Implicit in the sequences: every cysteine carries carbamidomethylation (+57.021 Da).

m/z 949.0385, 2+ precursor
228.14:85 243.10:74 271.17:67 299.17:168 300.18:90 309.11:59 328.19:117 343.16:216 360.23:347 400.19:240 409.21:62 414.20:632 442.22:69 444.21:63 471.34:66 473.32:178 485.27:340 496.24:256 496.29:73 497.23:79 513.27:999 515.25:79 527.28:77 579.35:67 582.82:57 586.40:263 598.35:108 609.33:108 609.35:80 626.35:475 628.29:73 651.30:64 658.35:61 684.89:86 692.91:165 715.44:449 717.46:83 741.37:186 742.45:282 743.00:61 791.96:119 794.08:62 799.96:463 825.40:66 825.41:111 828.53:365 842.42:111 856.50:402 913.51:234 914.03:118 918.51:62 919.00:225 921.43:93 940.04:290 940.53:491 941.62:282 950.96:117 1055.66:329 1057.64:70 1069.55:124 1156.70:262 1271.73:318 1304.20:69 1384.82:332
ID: ANIDVLDTNLLELLGKR - 99%
PTMs: none; Chemical formula: C83H145N23O27; Monoisotopic mass: 1896.0680 Da; Mass error: -2.9 ppm; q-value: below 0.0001; Neutral mass: 1896.062 Da; Residues the ladder does not order: G15-R17
Matched peaks: 360.23 is y(3); 473.32 is y(4); 586.40 is y(5); 715.44 is y(6); 828.53 is y(7); 941.62 is y(8); 1055.66 is y(9); 1156.70 is y(10); 1271.73 is y(11); 1384.82 is y(12); 692.91 is y(12)²⁺; 742.45 is y(13)²⁺; 799.96 is y(14)²⁺; 856.50 is y(15)²⁺; 913.51 is y(16)²⁺; 299.17 is b(3); 414.20 is b(4); 513.27 is b(5); 626.35 is b(6); 741.37 is b(7); 842.42 is b(8); 1069.55 is b(10); 496.24 is b(5)-NH3; 609.33 is b(6)-NH3; 825.40 is b(8)-NH3; 485.27 is a(5); 598.35 is a(6); 940.04 is precursor-H2O²⁺; 940.53 is precursor-NH3²⁺; 228.14 is internal NI; 328.19 is internal IDV; 343.16 is internal NID; 444.21 is internal LDTN

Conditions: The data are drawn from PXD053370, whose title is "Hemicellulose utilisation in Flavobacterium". Species: Flavobacterium sp. F52. Recorded for this sample: strain: DSM2064 (UW101); material: whole cells; medium: minimal A medium with xyloglucan. Proteolysis: trypsin. Data acquired on Orbitrap Fusion.